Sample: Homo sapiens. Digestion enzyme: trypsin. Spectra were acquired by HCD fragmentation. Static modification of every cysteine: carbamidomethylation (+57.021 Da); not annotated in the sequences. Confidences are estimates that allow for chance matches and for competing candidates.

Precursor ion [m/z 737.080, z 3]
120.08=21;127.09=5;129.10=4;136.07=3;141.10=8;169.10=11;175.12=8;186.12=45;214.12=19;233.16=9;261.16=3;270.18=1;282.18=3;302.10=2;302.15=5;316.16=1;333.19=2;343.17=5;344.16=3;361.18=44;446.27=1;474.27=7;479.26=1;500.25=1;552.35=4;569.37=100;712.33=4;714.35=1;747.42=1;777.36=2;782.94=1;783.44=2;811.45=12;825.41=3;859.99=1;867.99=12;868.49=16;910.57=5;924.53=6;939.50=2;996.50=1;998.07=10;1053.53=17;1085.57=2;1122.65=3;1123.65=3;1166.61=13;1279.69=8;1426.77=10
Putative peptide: NVFIIGATNRPDIIDPAILR via the M+1 peak - 0.90
Explained intensity: 80%; Cleavages seen: 10 of 19; Protein: Transitional endoplasmic reticulum ATPase (VCP, P55072); Observed mass: 2208.218 Da (M+1 peak)
Ion assignments: 175.12 (y1 +R); 569.37 (y5); 910.57 (y8 +IID); 1122.65 (y10 +PD); 747.42 (y13(2+) +TNR); 782.94 (y14(2+) +A); 811.45 (y15(2+) +G); 867.99 (y16(2+) +I); 924.53 (y17(2+) +I); 998.07 (y18(2+) +F); 214.12 (b2 +NV); 361.18 (b3 +F); 474.27 (b4 +I); 552.35 (y5-17); 343.17 (b3-18); 344.16 (b3-17); 186.12 (a2); 333.19 (a3); 446.27 (a4); 141.10 (internal PA-28); 169.10 (internal PA); 233.16 (internal FI-28); 261.16 (internal FI); 282.18 (internal PAI); 120.08 (imm F); 783.44 (y14(2+)+i); 868.49 (y16(2+)+i); 1123.65 (y10+i)